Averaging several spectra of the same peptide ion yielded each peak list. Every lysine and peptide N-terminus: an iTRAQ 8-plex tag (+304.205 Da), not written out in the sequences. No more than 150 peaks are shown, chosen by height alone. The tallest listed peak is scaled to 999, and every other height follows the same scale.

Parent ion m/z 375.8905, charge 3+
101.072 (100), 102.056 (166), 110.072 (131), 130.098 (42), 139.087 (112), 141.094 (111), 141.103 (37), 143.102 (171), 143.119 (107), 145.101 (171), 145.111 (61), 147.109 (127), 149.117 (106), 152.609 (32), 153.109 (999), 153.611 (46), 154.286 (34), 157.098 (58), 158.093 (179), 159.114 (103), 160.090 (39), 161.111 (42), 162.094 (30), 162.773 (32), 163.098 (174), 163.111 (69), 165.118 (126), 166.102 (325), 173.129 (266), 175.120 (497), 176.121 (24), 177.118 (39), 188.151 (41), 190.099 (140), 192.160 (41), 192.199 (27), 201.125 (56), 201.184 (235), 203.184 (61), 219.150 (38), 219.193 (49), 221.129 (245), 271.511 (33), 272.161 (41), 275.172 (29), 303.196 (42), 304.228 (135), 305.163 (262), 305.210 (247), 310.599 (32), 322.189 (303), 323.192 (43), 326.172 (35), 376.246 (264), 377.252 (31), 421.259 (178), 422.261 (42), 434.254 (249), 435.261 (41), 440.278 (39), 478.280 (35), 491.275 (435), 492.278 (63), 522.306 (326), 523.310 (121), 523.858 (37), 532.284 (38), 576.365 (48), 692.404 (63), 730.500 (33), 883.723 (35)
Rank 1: EGLTVFR (99%)
Modifications: only the fixed ones
Monoisotopic mass: 1124.6497 Da
Intensity explained: 38%
Bond coverage: 6 of 6
Source protein: Aminopeptidase N (pepN, P04825)
Protein's organism: Escherichia coli
Peak identities: imm E 102.06 | y1-NH3 158.09 | y1 175.12 | y1 isotope 176.12 | internal GLT 272.16 | y2-NH3 305.16 | whole tag 305.21 | y2 322.19 | y2 isotope 323.19 | y3 421.26 | y3 isotope 422.26 | b1 434.25 | b1 isotope 435.26 | b2 491.28 | b2 isotope 492.28 | y4 522.31 | y4 isotope 523.31 | a3 576.37 | y6 692.40

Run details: This one is from Escherichia coli. Fragmented using HCD.